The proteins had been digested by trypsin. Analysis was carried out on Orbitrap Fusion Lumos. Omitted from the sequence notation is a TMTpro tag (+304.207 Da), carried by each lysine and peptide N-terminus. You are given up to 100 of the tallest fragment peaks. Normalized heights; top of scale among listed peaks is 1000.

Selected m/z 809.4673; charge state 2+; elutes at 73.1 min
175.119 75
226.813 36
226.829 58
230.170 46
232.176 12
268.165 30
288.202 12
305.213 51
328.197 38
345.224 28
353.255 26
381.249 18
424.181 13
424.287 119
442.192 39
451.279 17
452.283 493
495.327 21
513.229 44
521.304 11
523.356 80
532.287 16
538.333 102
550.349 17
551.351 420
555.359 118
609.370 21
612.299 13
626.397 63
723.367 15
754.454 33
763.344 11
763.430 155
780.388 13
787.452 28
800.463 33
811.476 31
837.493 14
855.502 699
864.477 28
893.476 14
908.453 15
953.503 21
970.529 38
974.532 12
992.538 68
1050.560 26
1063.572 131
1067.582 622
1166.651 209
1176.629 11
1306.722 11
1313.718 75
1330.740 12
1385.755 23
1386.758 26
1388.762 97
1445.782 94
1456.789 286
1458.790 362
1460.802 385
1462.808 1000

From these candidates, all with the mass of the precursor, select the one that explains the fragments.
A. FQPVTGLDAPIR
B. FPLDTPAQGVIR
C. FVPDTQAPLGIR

Which one? C, FVPDTQAPLGIR. Count the b and y ions that match: 5 for A, 5 for B and 17 for C.

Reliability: near certain, 99%
Assignments: 175.119: y1; 268.165: int. PLG; 288.202: y2; 305.213: intact tag; 328.197: y3-NH3; 345.224: y3; 381.249: int. PLGI; 424.287: a1; 442.192: int. PDTQ; 452.283: b1; 513.229: int. PDTQA; 523.356: a2; 538.333: y5-NH3; 551.351: b2; 555.359: y5; 609.370: y6-NH3; 626.397: y6; 754.454: y7; 763.430: b4; 800.463: precursor-H2O(2+); 837.493: y8-H2O; 855.502: y8; 864.477: b5; 953.503: y9-NH3; 970.529: y9; 974.532: b6-H2O; 992.538: b6; 1050.560: y10-NH3; 1063.572: b7; 1067.582: y10; 1166.651: y11; 1330.740: b10